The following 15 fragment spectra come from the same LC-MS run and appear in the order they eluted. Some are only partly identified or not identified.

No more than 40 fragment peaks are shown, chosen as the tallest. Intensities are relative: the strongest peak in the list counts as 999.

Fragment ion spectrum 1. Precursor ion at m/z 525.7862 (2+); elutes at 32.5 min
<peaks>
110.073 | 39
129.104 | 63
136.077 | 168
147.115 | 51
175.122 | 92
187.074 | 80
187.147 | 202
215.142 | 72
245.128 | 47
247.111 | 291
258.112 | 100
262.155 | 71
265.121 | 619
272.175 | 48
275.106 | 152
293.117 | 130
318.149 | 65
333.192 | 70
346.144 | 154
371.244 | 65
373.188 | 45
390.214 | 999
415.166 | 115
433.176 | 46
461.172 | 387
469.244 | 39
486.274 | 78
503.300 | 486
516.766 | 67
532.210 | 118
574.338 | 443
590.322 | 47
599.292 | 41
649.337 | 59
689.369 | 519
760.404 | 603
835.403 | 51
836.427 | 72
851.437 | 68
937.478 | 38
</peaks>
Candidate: ITM[Oxidation]VDSLQK
Match confidence: fairly high, 90%
Theoretical neutral mass: 1049.5427 Da
Measured neutral mass: 1049.558 Da
Residues the ladder does not order: M3-V4, D5-Q8
Peak assignments:
y1-H2O 129.10
y1 147.12
a2 187.15
b2 215.14
y8^2 469.24
y5 590.32
y7 836.43
y8 937.48
Probably mixed in: EYADAIGASR/2 at m/z 526.76, with y1 175.12, y2 262.16, b2 293.12, y3 333.19, y4 390.21, y5 503.30, y6 574.34, y7 689.37, y8 760.40

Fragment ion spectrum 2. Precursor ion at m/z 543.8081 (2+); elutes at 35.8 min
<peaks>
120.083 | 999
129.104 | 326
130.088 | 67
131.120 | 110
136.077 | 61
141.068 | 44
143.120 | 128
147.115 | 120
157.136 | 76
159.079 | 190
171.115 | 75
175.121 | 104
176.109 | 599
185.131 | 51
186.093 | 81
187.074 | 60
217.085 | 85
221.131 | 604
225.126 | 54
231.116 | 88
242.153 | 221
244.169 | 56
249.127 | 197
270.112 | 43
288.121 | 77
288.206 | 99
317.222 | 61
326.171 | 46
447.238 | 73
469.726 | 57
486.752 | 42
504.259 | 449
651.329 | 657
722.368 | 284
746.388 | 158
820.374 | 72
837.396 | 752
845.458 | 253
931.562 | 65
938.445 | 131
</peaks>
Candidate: LQVTQNDLR
Match confidence: fairly high, 90%
Theoretical neutral mass: 1085.5829 Da
Measured neutral mass: 1085.602 Da
Residues the ladder does not order: L1-Q2, T4-D7
Peak assignments:
y1 175.12
b2-NH3 225.13
b2 242.15
y2 288.21
y6 746.39
y7 845.46
Probably mixed in: FTNAFGSNAR/2 at m/z 542.77, with b2 249.13, y4 447.24, y5 504.26, y6 651.33, y7 722.37

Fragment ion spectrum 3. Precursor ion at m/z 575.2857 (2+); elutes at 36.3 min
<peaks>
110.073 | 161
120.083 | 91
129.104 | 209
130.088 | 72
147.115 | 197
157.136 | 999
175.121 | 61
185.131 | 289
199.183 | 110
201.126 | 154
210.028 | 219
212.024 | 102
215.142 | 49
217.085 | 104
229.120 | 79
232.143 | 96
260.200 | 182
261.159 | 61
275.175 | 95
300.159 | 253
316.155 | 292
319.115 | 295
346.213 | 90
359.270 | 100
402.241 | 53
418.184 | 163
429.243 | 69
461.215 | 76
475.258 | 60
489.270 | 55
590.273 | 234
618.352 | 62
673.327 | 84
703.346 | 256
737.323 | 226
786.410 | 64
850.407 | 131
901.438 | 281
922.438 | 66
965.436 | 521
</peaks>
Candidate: AIDLM[Oxidation]DEAGAK
Match confidence: high, 99%
Theoretical neutral mass: 1148.5383 Da
Measured neutral mass: 1148.557 Da
Residues the ladder does not order: A1-I2, M5-D6, G9-A10
Peak assignments:
y1-H2O 129.10
y1-NH3 130.09
y1 147.12
a2 157.14
b2 185.13
y2-NH3 201.13
internal-ID 229.12
y3 275.18
b3 300.16
y4 346.21
y5 475.26
y7-CH4SO 673.33
y7 737.32
y8-CH4SO 786.41
y8 850.41
y9-CH4SO 901.44
y9 965.44

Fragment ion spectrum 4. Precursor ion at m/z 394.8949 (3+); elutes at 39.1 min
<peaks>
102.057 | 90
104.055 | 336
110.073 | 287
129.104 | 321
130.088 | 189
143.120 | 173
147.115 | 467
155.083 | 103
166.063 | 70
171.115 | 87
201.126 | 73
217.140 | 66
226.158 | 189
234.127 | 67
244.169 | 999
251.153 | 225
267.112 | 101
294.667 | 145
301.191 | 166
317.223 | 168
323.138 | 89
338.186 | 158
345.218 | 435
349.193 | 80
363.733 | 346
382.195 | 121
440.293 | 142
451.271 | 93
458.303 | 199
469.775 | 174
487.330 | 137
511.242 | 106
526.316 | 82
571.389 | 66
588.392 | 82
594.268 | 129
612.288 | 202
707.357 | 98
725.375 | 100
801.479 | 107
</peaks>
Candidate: MLHETLITPK
Match confidence: high, 99%
Theoretical neutral mass: 1181.6478 Da
Measured neutral mass: 1181.663 Da
Residues the ladder does not order: none
Peak assignments:
imm E 102.06
imm M 104.06
imm H 110.07
y1-H2O 129.10
y1-NH3 130.09
y1 147.12
a2 217.14
y2-H2O 226.16
y2 244.17
internal-LH 251.15
internal-HE 267.11
y3 345.22
b3 382.20
y4-H2O 440.29
y4 458.30
y8^2 469.78
b4 511.24
y9^2 526.32
y5 571.39
b5 612.29
b6-H2O 707.36
b6 725.38
y7 801.48

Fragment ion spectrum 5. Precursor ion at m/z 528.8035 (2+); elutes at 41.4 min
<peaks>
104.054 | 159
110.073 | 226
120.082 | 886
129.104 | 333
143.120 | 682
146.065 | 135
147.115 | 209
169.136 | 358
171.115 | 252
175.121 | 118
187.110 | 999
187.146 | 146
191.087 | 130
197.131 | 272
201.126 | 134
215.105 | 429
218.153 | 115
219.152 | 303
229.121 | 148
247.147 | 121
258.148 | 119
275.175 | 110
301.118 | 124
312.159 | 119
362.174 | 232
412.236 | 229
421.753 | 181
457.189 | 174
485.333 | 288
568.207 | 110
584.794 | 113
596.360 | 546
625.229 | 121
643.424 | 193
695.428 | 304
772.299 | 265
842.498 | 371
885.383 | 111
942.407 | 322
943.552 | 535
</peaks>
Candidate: DVFVALHQK
Match confidence: high, 99%
Theoretical neutral mass: 1055.5764 Da
Measured neutral mass: 1055.592 Da
Residues the ladder does not order: D1-V2, A5-L6
Peak assignments:
imm H 110.07
imm F 120.08
y1-H2O 129.10
internal-VA-CO 143.12
y1 147.12
internal-VA 171.12
a2 187.11
b2 215.11
internal-VF-CO 219.15
internal-VF 247.15
y2-NH3 258.15
y2 275.18
b3 362.17
y3 412.24
y7^2 421.75
y5 596.36
y6 695.43
y7 842.50

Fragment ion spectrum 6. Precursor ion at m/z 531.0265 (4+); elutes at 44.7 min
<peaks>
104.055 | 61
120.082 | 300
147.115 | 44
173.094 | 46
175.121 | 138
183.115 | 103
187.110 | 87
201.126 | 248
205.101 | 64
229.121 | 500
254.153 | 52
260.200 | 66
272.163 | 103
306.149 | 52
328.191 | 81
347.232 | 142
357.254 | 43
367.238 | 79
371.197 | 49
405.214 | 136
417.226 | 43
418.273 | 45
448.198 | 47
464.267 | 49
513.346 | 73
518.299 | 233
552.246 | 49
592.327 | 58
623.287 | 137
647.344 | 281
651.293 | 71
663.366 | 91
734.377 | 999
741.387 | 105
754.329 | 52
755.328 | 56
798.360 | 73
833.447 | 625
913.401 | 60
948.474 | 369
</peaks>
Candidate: IAHINASSSEMQQVEHALR
Match confidence: low, 60%
Other possibilities: something else - low, 40%
Measured neutral mass: 2120.077 Da
Peak assignments:
imm M 104.06
y1 175.12
y9^3 371.20

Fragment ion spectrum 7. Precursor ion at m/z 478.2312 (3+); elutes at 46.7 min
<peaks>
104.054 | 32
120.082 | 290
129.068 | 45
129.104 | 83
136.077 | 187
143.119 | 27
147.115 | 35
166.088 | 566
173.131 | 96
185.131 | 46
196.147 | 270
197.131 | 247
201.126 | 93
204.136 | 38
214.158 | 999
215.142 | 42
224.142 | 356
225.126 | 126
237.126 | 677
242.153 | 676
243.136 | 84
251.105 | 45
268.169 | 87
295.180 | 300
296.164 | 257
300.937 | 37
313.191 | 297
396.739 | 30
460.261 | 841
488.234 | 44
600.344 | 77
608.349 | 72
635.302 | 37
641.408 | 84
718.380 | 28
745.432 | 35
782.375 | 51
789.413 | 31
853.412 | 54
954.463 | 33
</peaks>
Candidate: ISDYTAFFHM[Oxidation]GK
Match confidence: fairly high, 90%
Theoretical neutral mass: 1431.6493 Da
Measured neutral mass: 1431.672 Da
Residues the ladder does not order: I1-S2, D3-Y4, H9-M10
Peak assignments:
imm M 104.05
imm F 120.08
y1-H2O 129.10
imm Y 136.08
y1 147.12
a2 173.13
b2 201.13
y2 204.14
y4 488.23
y5 635.30
y6-CH4SO 718.38
y6 782.38
y7-CH4SO 789.41
y7 853.41
y8 954.46

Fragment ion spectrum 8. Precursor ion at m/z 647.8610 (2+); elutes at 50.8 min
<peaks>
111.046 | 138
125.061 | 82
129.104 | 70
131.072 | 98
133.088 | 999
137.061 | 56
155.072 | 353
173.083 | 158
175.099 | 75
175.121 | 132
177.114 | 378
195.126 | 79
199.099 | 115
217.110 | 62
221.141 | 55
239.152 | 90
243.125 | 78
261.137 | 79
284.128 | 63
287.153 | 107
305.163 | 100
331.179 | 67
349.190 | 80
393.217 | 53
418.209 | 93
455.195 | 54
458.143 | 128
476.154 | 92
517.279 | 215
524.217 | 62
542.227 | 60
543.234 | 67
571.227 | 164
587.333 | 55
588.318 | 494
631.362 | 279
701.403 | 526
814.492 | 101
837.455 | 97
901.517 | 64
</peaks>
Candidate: TDIKDILTGYR
Match confidence: fairly high, 90%
Theoretical neutral mass: 1293.6929 Da
Measured neutral mass: 1293.707 Da
Residues the ladder does not order: T1-K4, I6-Y10
Peak assignments:
y1 175.12
b5^2 287.15
y10-H2O^2 588.32
y7 837.46

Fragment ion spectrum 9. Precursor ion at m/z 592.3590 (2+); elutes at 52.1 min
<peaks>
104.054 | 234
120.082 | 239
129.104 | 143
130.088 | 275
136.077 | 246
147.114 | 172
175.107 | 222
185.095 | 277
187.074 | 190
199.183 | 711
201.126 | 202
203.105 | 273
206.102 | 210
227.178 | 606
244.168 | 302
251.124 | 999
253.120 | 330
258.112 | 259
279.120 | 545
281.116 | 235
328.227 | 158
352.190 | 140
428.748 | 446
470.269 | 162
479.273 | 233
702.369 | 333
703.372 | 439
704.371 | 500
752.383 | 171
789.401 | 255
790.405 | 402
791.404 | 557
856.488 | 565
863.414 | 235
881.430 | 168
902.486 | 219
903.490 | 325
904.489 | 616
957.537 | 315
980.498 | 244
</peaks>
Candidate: LLTPDEIAAIK
Match confidence: fairly high, 90%
Theoretical neutral mass: 1182.6860 Da
Measured neutral mass: 1182.703 Da
Residues the ladder does not order: P4-I10
Peak assignments:
y1-H2O 129.10
y1-NH3 130.09
y1 147.11
a2 199.18
b2 227.18
b3 328.23
y8^2 428.75
y9-H2O^2 470.27
y9^2 479.27
y8 856.49
y9 957.54

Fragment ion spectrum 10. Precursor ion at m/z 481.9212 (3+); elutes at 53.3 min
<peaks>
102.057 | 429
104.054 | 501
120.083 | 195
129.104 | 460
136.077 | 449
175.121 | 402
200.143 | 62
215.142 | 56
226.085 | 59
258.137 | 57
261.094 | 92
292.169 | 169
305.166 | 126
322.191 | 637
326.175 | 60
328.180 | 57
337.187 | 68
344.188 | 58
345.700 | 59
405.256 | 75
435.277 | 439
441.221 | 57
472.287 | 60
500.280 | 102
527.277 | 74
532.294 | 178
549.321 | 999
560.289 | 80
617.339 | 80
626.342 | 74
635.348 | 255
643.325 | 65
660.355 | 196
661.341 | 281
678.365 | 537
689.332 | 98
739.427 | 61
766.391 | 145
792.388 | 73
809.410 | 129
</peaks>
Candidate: YKLTEMENLFR
Match confidence: high, 98%
Theoretical neutral mass: 1442.7228 Da
Measured neutral mass: 1442.742 Da
Residues the ladder does not order: Y1-K2, T4-E5
Peak assignments:
imm E 102.06
imm M 104.05
imm F 120.08
imm Y 136.08
y1 175.12
internal-LT 215.14
internal-EM 261.09
b2 292.17
y2-NH3 305.17
y2 322.19
internal-LTE-H2O 326.18
internal-LTE 344.19
b3 405.26
y3 435.28
y4-NH3 532.29
y4 549.32
b5-H2O 617.34
b5 635.35
y5-H2O 660.36
y5-NH3 661.34
y5 678.37
b6 766.39
y6-NH3 792.39
y6 809.41

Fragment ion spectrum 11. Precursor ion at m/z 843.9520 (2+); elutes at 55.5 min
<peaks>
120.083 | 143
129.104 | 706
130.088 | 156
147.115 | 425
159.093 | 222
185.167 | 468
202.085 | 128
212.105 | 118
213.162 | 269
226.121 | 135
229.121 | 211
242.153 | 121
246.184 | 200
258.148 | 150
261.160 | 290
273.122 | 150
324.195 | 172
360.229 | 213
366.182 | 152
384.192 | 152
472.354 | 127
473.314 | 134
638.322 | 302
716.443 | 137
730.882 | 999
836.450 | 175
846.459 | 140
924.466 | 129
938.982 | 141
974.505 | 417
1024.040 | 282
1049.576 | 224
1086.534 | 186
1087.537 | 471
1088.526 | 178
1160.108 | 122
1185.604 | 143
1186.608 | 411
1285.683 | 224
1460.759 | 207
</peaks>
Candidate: [Gln->pyro-Glu]-QIVENAGFEGSVIVNK
Match confidence: fairly high, 90%
Theoretical neutral mass: 1685.8625 Da
Measured neutral mass: 1685.889 Da
Residues the ladder does not order: Q1-V3, E4-A6, G7-E9, G10-V12
Peak assignments:
imm F 120.08
y1-H2O 129.10
y1-NH3 130.09
y1 147.12
y2 261.16
b3 324.20
y3 360.23
y4 473.31
b6 638.32
y7 716.44
y10 1049.58

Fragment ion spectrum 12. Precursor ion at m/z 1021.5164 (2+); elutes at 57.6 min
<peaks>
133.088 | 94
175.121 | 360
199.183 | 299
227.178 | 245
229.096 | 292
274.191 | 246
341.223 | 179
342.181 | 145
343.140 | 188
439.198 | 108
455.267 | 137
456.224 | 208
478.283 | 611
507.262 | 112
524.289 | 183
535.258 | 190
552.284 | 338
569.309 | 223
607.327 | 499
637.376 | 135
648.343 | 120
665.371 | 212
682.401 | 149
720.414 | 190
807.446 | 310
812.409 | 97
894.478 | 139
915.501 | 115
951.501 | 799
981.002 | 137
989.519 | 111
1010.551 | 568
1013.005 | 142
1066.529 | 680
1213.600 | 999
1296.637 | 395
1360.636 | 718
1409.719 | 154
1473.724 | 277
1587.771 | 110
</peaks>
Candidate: LLNNNLM[Oxidation]FDGSSIEGFVR
Match confidence: high, 99%
Theoretical neutral mass: 2040.9939 Da
Measured neutral mass: 2041.018 Da
Residues the ladder does not order: G15-F16
Peak assignments:
y1 175.12
a2 199.18
b2 227.18
internal-NN 229.10
y2 274.19
b3 341.22
internal-LNN 342.18
internal-NNN 343.14
b4 455.27
internal-LNNN 456.22
y4 478.28
b5-NH3 552.28
b5 569.31
y5 607.33
b6-NH3 665.37
b6 682.40
y6 720.41
y7 807.45
b7-NH3 812.41
y8 894.48
y9 951.50
parent-CH4SO^2 989.52
parent-NH3^2 1013.01
y10 1066.53
y11 1213.60
y12-CH4SO 1296.64
y12 1360.64
y13-CH4SO 1409.72
y13 1473.72
y14 1587.77

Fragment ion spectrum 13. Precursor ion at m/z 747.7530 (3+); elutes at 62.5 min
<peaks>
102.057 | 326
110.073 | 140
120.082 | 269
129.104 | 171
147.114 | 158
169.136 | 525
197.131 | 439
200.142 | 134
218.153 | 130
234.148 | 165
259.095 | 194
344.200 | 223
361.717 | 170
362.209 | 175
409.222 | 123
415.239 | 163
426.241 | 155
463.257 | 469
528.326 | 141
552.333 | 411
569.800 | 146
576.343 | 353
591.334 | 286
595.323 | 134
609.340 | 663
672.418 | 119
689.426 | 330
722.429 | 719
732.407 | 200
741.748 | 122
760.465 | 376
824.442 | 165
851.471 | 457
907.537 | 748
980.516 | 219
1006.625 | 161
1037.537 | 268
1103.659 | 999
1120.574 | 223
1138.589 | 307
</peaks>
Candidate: HGTISLIEEGTPVFALLTQSK
Match confidence: high, 99%
Theoretical neutral mass: 2240.2052 Da
Measured neutral mass: 2240.237 Da
Residues the ladder does not order: H1-I4, S5-L6, P12-V13
Peak assignments:
imm E 102.06
imm H 110.07
imm F 120.08
y1-H2O 129.10
y1 147.11
internal-PV-CO 169.14
internal-PV 197.13
y2 234.15
internal-EE 259.10
y3-H2O 344.20
b7^2 361.72
y3 362.21
b4 409.22
internal-PVFA 415.24
b8^2 426.24
y4 463.26
internal-PVFAL 528.33
y10^2 552.33
b11^2 569.80
y5 576.34
b6-H2O 591.33
b6 609.34
y6 689.43
b7 722.43
parent-H2O^3 741.75
y7 760.47
b8 851.47
y8 907.54
b9 980.52
b10 1037.54
y10 1103.66
b11-H2O 1120.57
b11 1138.59

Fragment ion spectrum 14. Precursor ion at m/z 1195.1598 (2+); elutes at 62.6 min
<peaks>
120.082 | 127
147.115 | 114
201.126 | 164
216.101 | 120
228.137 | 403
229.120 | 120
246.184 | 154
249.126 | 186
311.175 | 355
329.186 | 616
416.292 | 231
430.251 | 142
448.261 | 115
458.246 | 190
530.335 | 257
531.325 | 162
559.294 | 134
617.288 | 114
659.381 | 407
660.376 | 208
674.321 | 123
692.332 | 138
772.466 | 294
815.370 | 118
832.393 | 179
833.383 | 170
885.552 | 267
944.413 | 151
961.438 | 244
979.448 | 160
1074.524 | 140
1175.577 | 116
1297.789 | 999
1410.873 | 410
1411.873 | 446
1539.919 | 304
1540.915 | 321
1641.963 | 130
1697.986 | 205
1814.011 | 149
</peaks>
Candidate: LNTFTDGTEITPTLLIENGIVK
Match confidence: high, 99%
Theoretical neutral mass: 2388.2788 Da
Measured neutral mass: 2388.305 Da
Residues the ladder does not order: L1-N2, F4-D6, G7-T8, T11-L14, G19-I20
Peak assignments:
imm F 120.08
y1 147.12
internal-NT 216.10
b2 228.14
y2 246.18
internal-TF 249.13
b3-H2O 311.18
b3 329.19
y4 416.29
b4-H2O 458.25
y5 530.34
b5-H2O 559.29
y6 659.38
b6-H2O 674.32
b6 692.33
y7 772.47
b8-H2O 832.39
b8-NH3 833.38
y8 885.55
b9-H2O 961.44
b9 979.45
b10-H2O 1074.52
b11-H2O 1175.58
y12 1297.79
y13 1410.87
y13 isotope 1411.87
y14 1539.92
y14 isotope 1540.92
y16 1697.99

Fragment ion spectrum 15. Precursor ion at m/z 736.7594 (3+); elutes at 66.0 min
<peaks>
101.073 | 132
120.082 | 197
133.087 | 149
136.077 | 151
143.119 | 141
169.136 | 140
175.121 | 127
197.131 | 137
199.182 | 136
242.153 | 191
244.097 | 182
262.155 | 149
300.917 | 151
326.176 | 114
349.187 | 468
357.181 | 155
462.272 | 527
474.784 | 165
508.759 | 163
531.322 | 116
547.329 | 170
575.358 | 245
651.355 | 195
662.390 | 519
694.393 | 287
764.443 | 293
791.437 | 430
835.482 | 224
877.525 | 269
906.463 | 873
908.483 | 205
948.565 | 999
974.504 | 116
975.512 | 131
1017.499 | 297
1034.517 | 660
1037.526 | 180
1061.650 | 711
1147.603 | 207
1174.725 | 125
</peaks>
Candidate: IGTEHILLALLQDESILSSR
Match confidence: high, 99%
Theoretical neutral mass: 2207.2161 Da
Measured neutral mass: 2207.256 Da
Residues the ladder does not order: I1-I6
Peak assignments:
imm Q 101.07
a2 143.12
y1 175.12
internal-LQ 242.15
internal-QD 244.10
y2 262.16
b6^2 326.18
y3 349.19
internal-LQD 357.18
y4 462.27
b9^2 474.78
y9-H2O^2 508.76
b10^2 531.32
y5 575.36
b6 651.36
y6 662.39
b7 764.44
y7 791.44
b8 877.53
y8 906.46
b9 948.57
y9-NH3 1017.50
y9 1034.52
b10 1061.65
y10 1147.60
b11 1174.73

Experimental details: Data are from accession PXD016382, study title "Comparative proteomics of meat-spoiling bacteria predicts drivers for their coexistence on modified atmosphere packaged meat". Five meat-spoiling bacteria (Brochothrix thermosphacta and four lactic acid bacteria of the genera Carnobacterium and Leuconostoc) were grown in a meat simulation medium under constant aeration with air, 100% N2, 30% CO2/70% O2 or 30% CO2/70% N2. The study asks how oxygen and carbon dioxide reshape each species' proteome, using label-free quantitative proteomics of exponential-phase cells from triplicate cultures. Proteins were cut into peptides with trypsin. Setup: Q Exactive HF-X, HCD.